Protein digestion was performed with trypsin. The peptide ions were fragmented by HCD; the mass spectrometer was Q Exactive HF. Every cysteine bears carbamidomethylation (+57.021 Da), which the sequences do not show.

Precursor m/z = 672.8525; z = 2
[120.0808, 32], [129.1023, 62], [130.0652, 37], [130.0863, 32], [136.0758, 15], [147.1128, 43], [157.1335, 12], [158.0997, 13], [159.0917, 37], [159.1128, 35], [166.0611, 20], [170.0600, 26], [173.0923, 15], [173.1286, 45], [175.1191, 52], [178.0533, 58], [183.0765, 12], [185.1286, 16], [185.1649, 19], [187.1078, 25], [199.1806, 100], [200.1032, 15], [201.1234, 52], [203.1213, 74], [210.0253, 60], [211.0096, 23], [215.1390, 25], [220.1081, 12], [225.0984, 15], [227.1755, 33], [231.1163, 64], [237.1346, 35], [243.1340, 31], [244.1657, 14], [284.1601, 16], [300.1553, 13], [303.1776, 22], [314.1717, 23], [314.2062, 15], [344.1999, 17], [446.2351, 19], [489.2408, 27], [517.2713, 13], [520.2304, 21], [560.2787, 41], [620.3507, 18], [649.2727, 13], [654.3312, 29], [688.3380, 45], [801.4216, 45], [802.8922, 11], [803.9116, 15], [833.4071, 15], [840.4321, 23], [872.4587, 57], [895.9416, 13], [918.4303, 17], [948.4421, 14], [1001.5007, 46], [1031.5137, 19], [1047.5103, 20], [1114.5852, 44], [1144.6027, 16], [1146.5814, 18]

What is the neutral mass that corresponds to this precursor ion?
1343.690 Da, from (m/z − 1.00728) × 2.

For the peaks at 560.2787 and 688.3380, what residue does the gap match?
Gap of 128.0593 observed, consistent with residue mass 128.0586 for glutamine (Q).

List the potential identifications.
MVLEALQAGEQR
Assignment confidence: 0.99

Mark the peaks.
175.1191 y1, 203.1213 a2, 231.1163 b2, 303.1776 y2, 314.1717 internal-LEA, 344.1999 b3, 489.2408 y4, 560.2787 y5, 688.3380 y6, 801.4216 y7, 872.4587 y8, 1001.5007 y9, 1114.5852 y10
Likely interfering peptide: LISVETDIVVDHYKEEK, charge 3, m/z 673.02; its peaks: 147.1128 y1, 227.1755 b2, 314.2062 b3, 948.4421 y7, 1047.5103 y8, 1146.5814 y9